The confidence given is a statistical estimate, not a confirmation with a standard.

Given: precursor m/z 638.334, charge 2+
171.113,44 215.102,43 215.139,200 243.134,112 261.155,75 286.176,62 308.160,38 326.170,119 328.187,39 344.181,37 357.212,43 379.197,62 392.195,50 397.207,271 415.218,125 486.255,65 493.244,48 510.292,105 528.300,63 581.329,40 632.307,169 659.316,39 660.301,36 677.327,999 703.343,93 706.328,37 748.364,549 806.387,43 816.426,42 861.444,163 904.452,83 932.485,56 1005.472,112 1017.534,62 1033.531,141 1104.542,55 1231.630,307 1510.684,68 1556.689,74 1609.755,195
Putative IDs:
#1 LETALAQEAAMK: more likely than not
Fragment annotation: 215.14 [a_2] | 243.13 [b_2] | 286.18 [int TAL] | 326.17 [b_3-H2O] | 344.18 [b_3] | 357.21 [int TALA] | 397.21 [b_4-H2O] | 415.22 [b_4] | 510.29 [b_5-H2O] | 528.30 [b_5] | 581.33 [b_6-H2O] | 659.32 [y_6-H2O] | 660.30 [y_6-NH3] | 677.33 [y_6] | 748.36 [y_7] | 861.44 [y_8] | 932.49 [y_9] | 1033.53 [y_10]

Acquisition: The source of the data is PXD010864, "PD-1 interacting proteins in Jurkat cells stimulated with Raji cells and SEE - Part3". Organism: Homo sapiens. Sample details: strain: Jurkat T cells with Raji B cells; material: cell lysate; extract: Strep-Tactin affinity purification of PD-1 complexes. enzyme=trypsin. Mass spectrometer used: Orbitrap Fusion Lumos. Multiply charged fragments may be listed at their singly charged m/z, since the data were charge-deconvoluted.